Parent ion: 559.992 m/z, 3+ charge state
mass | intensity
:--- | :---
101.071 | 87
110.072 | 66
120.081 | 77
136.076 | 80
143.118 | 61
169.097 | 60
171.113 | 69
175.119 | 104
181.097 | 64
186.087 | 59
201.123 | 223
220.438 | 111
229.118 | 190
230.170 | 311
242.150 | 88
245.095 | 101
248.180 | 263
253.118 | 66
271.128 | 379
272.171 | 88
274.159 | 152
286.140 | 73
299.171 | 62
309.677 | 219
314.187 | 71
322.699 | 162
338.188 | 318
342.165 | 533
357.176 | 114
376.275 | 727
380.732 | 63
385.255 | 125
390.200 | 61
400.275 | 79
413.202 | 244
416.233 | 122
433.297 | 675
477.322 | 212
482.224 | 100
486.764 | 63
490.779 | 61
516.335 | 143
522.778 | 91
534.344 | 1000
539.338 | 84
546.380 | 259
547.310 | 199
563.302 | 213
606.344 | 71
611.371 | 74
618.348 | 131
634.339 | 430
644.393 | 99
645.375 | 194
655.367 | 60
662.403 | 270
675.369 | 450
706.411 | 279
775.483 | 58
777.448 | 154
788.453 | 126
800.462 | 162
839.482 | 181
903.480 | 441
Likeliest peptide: (+229.16)-GLM(+15.99)AGIDLQGTK(+229.16), 99%
PTMs: a TMT 6/10/11-plex tag on the N-terminus, oxidation on M3 and a TMT 6/10/11-plex tag on K12 | Calculated mass: 1676.9537 Da | Backbone bonds with an ion: 10 of 11 | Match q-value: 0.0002 | Neutral mass: 1676.954 Da | Order not shown by the fragments: G1-L2
Peak identities:
534.34  y3
376.28  y1
675.37  b5
903.48  b7
230.17  cleaved tag
662.40  y4
477.32  y2
547.31  b3
645.38  y4-NH3
839.48  prec++
322.70  y4-H2O++
516.34  y3-H2O
618.35  b4
788.45  b6
357.18  int(DLQ)
644.39  y4-H2O
242.15  int(AGI)
101.07  imm. Q
400.28  b2
611.37  b5-CH4SO
286.14  int(GID)
299.17  int(LQG)
775.48  y5

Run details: Material from Oceanidesulfovibrio marinus was analysed. Recorded for this sample: run type: fraction series; strain: CS1; material: cells. Proteins were digested with trypsin. Fragmentation: HCD; instrument: Q Exactive Plus.